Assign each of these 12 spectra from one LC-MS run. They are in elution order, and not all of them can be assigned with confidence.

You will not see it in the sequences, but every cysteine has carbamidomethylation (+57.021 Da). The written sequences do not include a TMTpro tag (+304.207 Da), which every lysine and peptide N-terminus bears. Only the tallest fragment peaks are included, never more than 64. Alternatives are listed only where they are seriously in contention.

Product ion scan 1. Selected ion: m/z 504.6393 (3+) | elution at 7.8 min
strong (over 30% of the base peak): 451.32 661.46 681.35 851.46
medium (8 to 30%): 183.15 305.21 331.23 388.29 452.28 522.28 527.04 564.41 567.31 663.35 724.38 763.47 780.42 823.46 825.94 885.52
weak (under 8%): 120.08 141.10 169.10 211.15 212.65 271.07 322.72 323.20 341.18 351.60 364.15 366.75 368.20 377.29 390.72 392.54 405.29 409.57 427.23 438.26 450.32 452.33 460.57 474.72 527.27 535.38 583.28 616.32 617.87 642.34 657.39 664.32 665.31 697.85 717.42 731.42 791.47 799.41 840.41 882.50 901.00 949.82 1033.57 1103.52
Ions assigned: 120.08 [immonium F], 141.10 [internal AP-CO], 169.10 [internal AP], 183.15 [internal PL-CO], 211.15 [internal PL], 305.21 [tag ion], 322.72 [y3-NH3++], 331.23 [y3++], 366.75 [y4++], 451.32 [y1], 452.28 [b1], 564.41 [y2], 567.31 [b2], 661.46 [y3], 664.32 [b3-NH3], 681.35 [b3], 780.42 [b4], 823.46 [a5], 851.46 [b5]
Sequence: FN[Deamidated]NVAPLK
How sure: probable, 95%
Bond coverage: 7 of 7
Protein's organism: Homo sapiens

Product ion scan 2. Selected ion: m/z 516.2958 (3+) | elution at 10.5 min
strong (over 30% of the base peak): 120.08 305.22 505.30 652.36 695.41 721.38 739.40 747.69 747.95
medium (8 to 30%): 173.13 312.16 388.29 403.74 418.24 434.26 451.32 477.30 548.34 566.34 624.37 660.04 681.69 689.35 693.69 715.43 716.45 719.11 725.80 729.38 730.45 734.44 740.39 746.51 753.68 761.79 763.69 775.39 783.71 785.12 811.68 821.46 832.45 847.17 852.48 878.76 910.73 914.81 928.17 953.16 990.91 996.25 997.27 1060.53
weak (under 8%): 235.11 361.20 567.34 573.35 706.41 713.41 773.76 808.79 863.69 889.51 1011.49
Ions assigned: 120.08 [immonium F], 305.22 [tag ion], 434.26 [b1], 451.32 [y1], 477.30 [a2], 505.30 [b2], 548.34 [y2], 624.37 [a3], 652.36 [b3], 695.41 [y3], 721.38 [b4-H2O], 739.40 [b4], 852.48 [b5]
Sequence: EAFSLFD[Dehydrated]K
How sure: uncertain, 55%
Not ruled out: EAFS[Dehydrated]LFDK [outside chance, 10%]; something unlisted [outside chance, 35%]
The site of the modification is ambiguous.

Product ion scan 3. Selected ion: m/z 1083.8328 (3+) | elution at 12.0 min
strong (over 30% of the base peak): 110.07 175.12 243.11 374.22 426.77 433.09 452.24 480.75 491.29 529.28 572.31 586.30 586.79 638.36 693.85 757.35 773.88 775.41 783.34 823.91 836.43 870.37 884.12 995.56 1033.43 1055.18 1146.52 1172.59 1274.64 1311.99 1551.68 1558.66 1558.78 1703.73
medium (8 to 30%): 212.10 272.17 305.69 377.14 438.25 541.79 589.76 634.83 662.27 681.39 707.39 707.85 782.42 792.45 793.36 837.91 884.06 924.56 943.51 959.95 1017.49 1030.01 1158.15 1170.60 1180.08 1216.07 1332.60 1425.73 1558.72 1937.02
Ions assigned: 110.07 [immonium H], 175.12 [y1], 212.10 [internal PN], 452.24 [b4++], 480.75 [b5++], 491.29 [b1], 529.28 [b6++], 586.30 [b7++], 634.83 [b8++], 638.36 [b2], 707.85 [b9-NH3++], 773.88 [b10++], 775.41 [b3], 783.34 [y6], 793.36 [b11-H2O++], 837.91 [b12++], 870.37 [y7], 1033.43 [y8], 1146.52 [y9], 1332.60 [y10], 1558.66 [y12-NH3], 1703.73 [y14]
Sequence: WFHQGPNPYN[Deamidated]GAQDWIYSGSYWDR
How sure: probable, 85%
Not ruled out: something unlisted [outside chance, 15%]
Bond coverage: 16 of 23
Protein's organism: Homo sapiens

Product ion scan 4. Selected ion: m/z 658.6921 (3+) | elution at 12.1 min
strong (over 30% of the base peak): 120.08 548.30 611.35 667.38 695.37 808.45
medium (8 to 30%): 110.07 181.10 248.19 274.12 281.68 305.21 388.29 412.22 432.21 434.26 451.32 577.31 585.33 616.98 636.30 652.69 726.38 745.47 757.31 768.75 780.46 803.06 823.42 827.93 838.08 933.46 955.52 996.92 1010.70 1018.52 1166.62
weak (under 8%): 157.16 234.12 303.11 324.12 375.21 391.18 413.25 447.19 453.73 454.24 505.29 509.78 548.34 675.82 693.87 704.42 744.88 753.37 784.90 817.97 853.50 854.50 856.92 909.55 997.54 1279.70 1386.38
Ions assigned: 120.08 [immonium F], 181.10 [internal T[Dehydrated]P], 305.21 [tag ion], 375.21 [internal NFL], 412.22 [y4++], 434.26 [b1], 451.32 [y1], 453.73 [y5++], 454.24 [y5++ isotope], 548.30 [b2], 611.35 [y2], 652.69 [prec-H2O+++], 667.38 [a3], 695.37 [b3], 726.38 [y3], 780.46 [a4], 808.45 [b4], 823.42 [y4], 955.52 [b5], 1166.62 [y7], 1279.70 [y8]
Sequence: ENFLFLT[Dehydrated]PDCK
How sure: probable, 90%
Bond coverage: 10 of 10
Protein's organism: Homo sapiens

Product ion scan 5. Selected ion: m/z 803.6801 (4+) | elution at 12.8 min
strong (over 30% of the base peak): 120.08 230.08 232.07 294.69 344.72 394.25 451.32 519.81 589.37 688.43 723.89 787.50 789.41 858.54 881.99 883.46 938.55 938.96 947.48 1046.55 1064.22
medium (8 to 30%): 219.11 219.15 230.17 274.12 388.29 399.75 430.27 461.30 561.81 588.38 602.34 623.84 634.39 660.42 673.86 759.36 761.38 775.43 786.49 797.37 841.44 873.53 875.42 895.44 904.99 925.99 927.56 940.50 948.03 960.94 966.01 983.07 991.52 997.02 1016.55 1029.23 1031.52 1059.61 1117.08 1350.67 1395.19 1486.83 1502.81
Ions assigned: 120.08 [immonium F], 294.69 [y2++], 399.75 [y4-NH3++], 451.32 [y1], 461.30 [b2], 588.38 [y2], 589.37 [b3], 688.43 [b4], 787.50 [b5], 841.44 [y20+++], 858.54 [b6], 1031.52 [y16-NH3++]
Sequence: GVQVVACLSVN[Deamidated]DAFVTGEWGRAHK via the M+2 peak
How sure: favoured, 80%
Not ruled out: something unlisted [outside chance, 20%]

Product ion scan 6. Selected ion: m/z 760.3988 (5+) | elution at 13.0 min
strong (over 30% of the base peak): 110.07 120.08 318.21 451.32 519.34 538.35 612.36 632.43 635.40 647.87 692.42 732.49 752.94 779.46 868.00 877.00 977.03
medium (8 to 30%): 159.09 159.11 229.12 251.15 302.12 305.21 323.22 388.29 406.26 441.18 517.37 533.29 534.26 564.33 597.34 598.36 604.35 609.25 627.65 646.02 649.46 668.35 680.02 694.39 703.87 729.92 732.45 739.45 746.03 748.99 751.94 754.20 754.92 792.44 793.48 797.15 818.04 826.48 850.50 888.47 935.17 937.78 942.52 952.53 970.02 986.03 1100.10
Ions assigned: 110.07 [immonium H], 120.08 [immonium F], 229.12 [internal VE], 305.21 [tag ion], 318.21 [y3++], 451.32 [y1], 517.37 [b2], 538.35 [y2], 612.36 [b9++], 635.40 [y3], 647.87 [b10++], 692.42 [y4], 732.45 [b4], 752.94 [b12++], 779.46 [y5], 826.48 [b13++], 850.50 [y6], 868.00 [b14-H2O++], 877.00 [b14++], 942.52 [b15++], 977.03 [b16-H2O++], 986.03 [b16++], 1100.10 [b18++]
Sequence: LVSQTGPVHAPIFTMSVEVDGNSFEASGPSK via the M+1 peak
How sure: secure, 98%
Bond coverage: 16 of 30
Protein's organism: Homo sapiens

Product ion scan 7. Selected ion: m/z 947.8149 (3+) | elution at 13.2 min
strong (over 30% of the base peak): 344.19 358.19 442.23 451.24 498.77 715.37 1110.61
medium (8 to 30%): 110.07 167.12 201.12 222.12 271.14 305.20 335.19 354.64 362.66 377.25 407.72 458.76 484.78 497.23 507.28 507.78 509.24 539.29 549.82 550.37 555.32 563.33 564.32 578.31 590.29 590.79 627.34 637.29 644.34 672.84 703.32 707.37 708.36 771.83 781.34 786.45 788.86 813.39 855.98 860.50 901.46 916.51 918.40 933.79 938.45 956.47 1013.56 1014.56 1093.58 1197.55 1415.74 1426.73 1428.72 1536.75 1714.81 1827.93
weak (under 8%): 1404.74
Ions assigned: 110.07 [immonium H], 201.12 [internal SL], 358.19 [b4++], 407.72 [b5++], 442.23 [b6-H2O++], 451.24 [b6++], 458.76 [y7++], 498.77 [b7-H2O++], 507.28 [y8++], 507.78 [b7++], 555.32 [b8-H2O++], 564.32 [b8++], 578.31 [b3], 644.34 [b9++], 672.84 [b10++], 708.36 [b11++], 715.37 [b4], 901.46 [b6], 916.51 [y7], 1013.56 [y8], 1014.56 [b7], 1093.58 [y9-NH3], 1110.61 [y9], 1415.74 [b11], 1426.73 [y12], 1536.75 [y14-H2O], 1714.81 [y15]
Sequence: EGSHVSLLCGADSNPPPLLTWMR
How sure: secure, 99%
Bond coverage: 12 of 22
Protein's organism: Homo sapiens

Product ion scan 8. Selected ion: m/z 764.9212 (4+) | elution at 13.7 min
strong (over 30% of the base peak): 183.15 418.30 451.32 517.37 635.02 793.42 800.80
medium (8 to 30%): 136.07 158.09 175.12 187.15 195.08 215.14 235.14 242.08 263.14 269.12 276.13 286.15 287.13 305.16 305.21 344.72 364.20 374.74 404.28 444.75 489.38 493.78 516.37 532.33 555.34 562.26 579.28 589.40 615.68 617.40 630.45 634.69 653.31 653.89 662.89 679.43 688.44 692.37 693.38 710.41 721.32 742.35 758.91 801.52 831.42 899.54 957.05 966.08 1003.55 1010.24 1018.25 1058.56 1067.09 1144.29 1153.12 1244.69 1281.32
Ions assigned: 136.07 [immonium Y], 404.28 [b1], 451.32 [y1], 589.40 [a3], 617.40 [b3], 679.43 [y3], 688.44 [b4], 801.52 [b5]
Sequence: VNVAICLQGTSGPDPTTVYVDLK via the M+1 peak
How sure: favoured, 70%
Not ruled out: something unlisted [outside chance, 30%]

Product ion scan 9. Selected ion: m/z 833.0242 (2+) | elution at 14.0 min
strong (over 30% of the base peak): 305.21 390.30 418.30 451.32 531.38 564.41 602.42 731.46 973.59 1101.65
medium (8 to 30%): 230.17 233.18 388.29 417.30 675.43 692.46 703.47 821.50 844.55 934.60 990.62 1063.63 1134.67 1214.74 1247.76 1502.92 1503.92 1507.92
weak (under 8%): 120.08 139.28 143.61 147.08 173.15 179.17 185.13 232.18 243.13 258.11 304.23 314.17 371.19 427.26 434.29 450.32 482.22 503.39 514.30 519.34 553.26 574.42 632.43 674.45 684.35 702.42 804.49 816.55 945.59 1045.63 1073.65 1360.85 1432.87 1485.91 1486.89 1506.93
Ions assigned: 185.13 [internal LA], 243.13 [internal EL], 258.11 [internal EQ], 305.21 [tag ion], 314.17 [internal LAE], 371.19 [internal LEQ], 390.30 [a1], 418.30 [b1], 427.26 [internal LAEL], 434.29 [y1-NH3], 451.32 [y1], 503.39 [a2], 531.38 [b2], 564.41 [y2], 574.42 [a3], 602.42 [b3], 674.45 [y3-H2O], 675.43 [y3-NH3], 692.46 [y3], 703.47 [a4], 731.46 [b4], 816.55 [a5], 821.50 [y4], 844.55 [b5], 934.60 [y5], 945.59 [a6], 973.59 [b6], 1045.63 [y6-H2O], 1063.63 [y6], 1073.65 [a7], 1101.65 [b7], 1134.67 [y7], 1214.74 [b8], 1247.76 [y8]
Sequence: LLAELEQLK
How sure: secure, 99%
Bond coverage: 8 of 8
Protein's organism: Homo sapiens

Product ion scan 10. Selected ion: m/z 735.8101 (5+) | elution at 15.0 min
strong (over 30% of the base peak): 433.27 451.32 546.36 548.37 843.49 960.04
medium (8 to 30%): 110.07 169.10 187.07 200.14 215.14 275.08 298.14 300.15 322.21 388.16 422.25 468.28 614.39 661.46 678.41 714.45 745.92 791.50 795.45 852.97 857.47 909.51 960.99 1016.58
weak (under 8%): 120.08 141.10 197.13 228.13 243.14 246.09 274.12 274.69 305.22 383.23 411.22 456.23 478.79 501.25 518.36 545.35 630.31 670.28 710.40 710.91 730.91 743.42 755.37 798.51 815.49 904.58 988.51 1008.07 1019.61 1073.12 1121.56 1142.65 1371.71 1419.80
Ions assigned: 110.07 [immonium H], 141.10 [internal PA-CO], 169.10 [internal PA], 187.07 [internal GE], 197.13 [internal IT-H2O], 200.14 [internal NL-CO], 215.14 [internal IT], 228.13 [internal NL], 243.14 [internal EI], 274.12 [internal LC], 274.69 [y2++], 275.08 [internal CN], 298.14 [internal PAE], 300.15 [internal EIG], 305.22 [tag ion], 388.16 [internal LCN], 411.22 [internal LPAE], 433.27 [b1], 451.32 [y1], 501.25 [internal LCNL], 518.36 [a2], 546.36 [b2], 548.37 [y2], 661.46 [y3], 710.40 [y9++], 710.91 [y9++ isotope], 714.45 [b4], 745.92 [y10++], 795.45 [y11++], 798.51 [y4], 815.49 [a5], 843.49 [b5], 852.97 [y12++], 909.51 [y13++], 960.04 [y14++], 1008.07 [y15-NH3++], 1016.58 [y15++], 1073.12 [y16++], 1142.65 [b8], 1419.80 [y9]
Sequence: QLPAEIGELCNLITLDVAHNQLEHLPK via the M+1 peak
How sure: secure, 99%
Bond coverage: 17 of 26
Protein's organism: Homo sapiens

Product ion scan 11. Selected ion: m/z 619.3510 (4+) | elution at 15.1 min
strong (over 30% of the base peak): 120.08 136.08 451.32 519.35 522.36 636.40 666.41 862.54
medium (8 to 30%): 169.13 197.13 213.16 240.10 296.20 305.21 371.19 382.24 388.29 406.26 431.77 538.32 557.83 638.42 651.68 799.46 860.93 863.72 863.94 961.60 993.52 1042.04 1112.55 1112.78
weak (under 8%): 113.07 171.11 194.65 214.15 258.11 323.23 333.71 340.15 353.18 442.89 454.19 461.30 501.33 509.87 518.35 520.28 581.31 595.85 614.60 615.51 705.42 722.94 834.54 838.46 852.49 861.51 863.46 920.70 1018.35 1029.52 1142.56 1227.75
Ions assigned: 120.08 [immonium F], 136.08 [immonium Y], 169.13 [internal PV-CO], 197.13 [internal PV], 213.16 [internal VL], 240.10 [internal EQ-H2O], 258.11 [internal EQ], 296.20 [internal PVV], 305.21 [tag ion], 353.18 [internal LEQ-H2O], 371.19 [internal LEQ], 406.26 [b1], 451.32 [y1], 501.33 [b2-H2O], 519.35 [b2], 522.36 [y2], 538.32 [internal PVVLE], 614.60 [prec-H2O++++], 636.40 [y3], 638.42 [a3], 666.41 [b3], 799.46 [y4], 834.54 [a5], 862.54 [b5], 961.60 [b6], 1029.52 [y6]
Sequence: TLFPVVLEQLDDYNAK via the M+1 peak
How sure: secure, 99%
Bond coverage: 10 of 15
Protein's organism: Homo sapiens

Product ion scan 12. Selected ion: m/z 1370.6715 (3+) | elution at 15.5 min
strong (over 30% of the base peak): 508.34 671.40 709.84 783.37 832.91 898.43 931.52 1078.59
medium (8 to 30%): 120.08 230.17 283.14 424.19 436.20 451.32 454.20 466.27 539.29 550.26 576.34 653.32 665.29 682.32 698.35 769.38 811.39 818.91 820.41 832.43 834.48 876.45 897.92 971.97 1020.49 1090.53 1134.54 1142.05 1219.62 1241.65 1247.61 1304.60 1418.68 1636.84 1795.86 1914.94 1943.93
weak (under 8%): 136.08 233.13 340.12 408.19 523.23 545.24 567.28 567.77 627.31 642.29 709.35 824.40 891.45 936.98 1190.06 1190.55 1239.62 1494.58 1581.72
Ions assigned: 120.08 [immonium F], 136.08 [immonium Y], 283.14 [internal PAN], 408.19 [internal LMY], 424.19 [internal PYY], 451.32 [y1], 454.20 [internal PANGN], 466.27 [y5++], 508.34 [y2], 567.28 [internal PANGNI], 567.77 [b7++], 576.34 [b2], 671.40 [y3], 709.84 [b10++], 783.37 [b11++], 820.41 [b4], 824.40 [b12-NH3++], 832.91 [b12++], 834.48 [y4], 891.45 [b5], 898.43 [b13++], 931.52 [y5], 971.97 [b14++], 1020.49 [b6], 1078.59 [y6], 1134.54 [b7], 1190.06 [b19-NH3++], 1219.62 [a8], 1241.65 [y7], 1247.61 [b8], 1418.68 [b10], 1795.86 [b13]
Sequence: RDEDAENLGNFVMFPANGNIDLMYFPYYGK via the M+1 peak
How sure: probable, 90%
Not ruled out: RDEDAENLGNFVMFPAN[Deamidated]GNIDLMYFPYYGK [outside chance, 10%]
The 1 Da shift has two readings: isotope or deamidation.
Bond coverage: 18 of 29
Protein's organism: Homo sapiens

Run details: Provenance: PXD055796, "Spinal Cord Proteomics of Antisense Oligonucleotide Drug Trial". Organism(s): Homo sapiens. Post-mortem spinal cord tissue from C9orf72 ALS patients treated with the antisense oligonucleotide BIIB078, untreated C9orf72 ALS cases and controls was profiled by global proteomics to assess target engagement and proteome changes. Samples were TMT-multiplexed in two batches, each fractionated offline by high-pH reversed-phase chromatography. Recorded for this sample: run type: fraction series; material: spinal cord tissue; extract: high-pH reversed-phase peptide fraction; fraction: 06. Proteins were digested with trypsin. Instrument used: Orbitrap Astral. Fragmentation used: HCD.